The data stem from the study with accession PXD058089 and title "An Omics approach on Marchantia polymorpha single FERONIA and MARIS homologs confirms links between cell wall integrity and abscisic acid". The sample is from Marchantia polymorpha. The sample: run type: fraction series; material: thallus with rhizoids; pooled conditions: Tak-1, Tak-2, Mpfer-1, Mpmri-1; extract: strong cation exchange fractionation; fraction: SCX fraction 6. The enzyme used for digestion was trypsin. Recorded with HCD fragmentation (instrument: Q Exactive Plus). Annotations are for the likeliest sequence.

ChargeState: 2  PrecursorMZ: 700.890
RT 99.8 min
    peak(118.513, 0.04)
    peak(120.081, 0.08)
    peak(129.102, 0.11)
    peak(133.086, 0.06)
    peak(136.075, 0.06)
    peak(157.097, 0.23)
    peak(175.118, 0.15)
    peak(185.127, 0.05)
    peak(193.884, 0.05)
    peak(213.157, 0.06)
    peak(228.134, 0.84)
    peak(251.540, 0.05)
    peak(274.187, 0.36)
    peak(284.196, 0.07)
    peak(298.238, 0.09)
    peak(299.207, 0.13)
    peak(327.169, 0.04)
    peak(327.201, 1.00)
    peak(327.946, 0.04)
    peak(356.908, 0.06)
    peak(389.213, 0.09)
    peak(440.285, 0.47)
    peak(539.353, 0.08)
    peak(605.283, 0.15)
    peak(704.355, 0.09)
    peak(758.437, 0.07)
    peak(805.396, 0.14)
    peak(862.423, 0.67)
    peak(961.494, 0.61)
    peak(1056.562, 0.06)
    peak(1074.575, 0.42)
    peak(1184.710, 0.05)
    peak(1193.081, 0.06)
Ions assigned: 175.12 y1 +R | 274.19 y2 +V | 389.21 y3 +D | 605.28 y5 +TD | 704.36 y6 +V | 805.40 y7 +T | 862.42 y8 +G | 961.49 y9 +V | 1074.58 y10 +I | 157.10 b1 +(carb)-I | 228.13 b2 +A | 327.20 b3 +V | 440.29 b4 +I | 539.35 b5 +V | 1056.56 y10-H2O | 129.10 a1 | 299.21 a3 | 213.16 int. VI | 284.20 int. AVI
Peptide call: (carb)-IAVIVGTVTDDVR
Match probability: 0.90
Modified residues: carbamylation on the N-terminus
Calculated mass: 1399.7671 Da
Matched intensity: 88%